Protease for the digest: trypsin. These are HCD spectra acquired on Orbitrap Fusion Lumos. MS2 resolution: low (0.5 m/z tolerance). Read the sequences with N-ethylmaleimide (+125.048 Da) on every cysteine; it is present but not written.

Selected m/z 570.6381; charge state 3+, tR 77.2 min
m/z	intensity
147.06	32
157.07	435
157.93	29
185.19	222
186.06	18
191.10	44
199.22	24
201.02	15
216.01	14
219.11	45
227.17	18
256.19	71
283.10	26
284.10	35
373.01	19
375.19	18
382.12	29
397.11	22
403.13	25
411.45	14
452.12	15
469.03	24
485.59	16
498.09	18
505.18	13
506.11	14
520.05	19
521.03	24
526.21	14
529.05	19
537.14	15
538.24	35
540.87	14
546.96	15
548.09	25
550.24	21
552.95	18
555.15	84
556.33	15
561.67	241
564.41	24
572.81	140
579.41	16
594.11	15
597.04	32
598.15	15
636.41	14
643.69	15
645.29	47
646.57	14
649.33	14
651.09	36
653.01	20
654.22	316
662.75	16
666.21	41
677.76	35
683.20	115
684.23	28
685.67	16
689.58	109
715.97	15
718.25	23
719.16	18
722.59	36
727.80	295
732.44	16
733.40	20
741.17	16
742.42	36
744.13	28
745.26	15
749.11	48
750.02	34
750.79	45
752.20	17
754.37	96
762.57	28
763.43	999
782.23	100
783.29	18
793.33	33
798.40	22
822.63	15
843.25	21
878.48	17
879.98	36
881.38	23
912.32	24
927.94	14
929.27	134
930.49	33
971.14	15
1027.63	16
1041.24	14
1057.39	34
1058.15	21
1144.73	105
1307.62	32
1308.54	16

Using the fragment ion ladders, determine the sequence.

The precursor at m/z 570.6381 with charge 3+ has a neutral mass of 1708.892 Da.

Start at 19.018 (water plus a proton) and follow the y series from the C-terminus:
y1 147.06: +128.04 = K/Q
y2 284.10: +137.04 = H
y3 397.11: +113.01 = L/I
y5 555.15: +158.04 = a gap, perhaps A + S, or G + T
y6 683.20: +128.05 = K/Q
y8 929.27: +246.07 = a gap, perhaps D + M, or F + V, or M(+15.99) + V
y9 1057.39: +128.12 = K/Q
y10 1144.73: +87.34 = S
y11 1307.62: +162.89 = Y
Between the last y ion and the whole peptide (MH+): 402.28 = residues left unassigned

Beginning at a proton (1.007), read the b ions from the N-terminus:
b2 185.19: +184.18 = a gap, perhaps A + L/I, or P + S
b3 256.19: +71.00 = A
b4 403.13: +146.94 = F

Putting the steps together: {184.18}AFYS(K/Q){246.07}(K/Q){158.04}LH(K/Q). This is not a full sequence. Each L may be isoleucine.

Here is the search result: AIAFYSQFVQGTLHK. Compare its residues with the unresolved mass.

Gap 184.18 -> AI (184.121)
Gap 246.07 -> FV (246.137)
Gap 158.04 -> GT (158.069)
Calculated mass 1708.894 Da; observed 1708.892 Da.

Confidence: very strong, 99%
Peaks accounted for:
| m/z | ion |
|---|---|
| 147.06 | y1 |
| 157.07 | a2 |
| 185.19 | b2 |
| 199.22 | y3++ |
| 256.19 | b3 |
| 284.10 | y2 |
| 397.11 | y3 |
| 403.13 | b4 |
| 548.09 | b5-H2O |
| 555.15 | y5 |
| 556.33 | y5 isotope |
| 572.81 | y10++ |
| 654.22 | y11++ |
| 666.21 | y6-NH3 |
| 683.20 | y6 |
| 684.23 | y6 isotope |
| 727.80 | y12++ |
| 754.37 | y13-H2O++ |
| 763.43 | y13++ |
| 782.23 | y7 or b14++ |
| 929.27 | y8 |
| 1057.39 | y9 |
| 1144.73 | y10 |
| 1307.62 | y11 |
| 1308.54 | y11 isotope |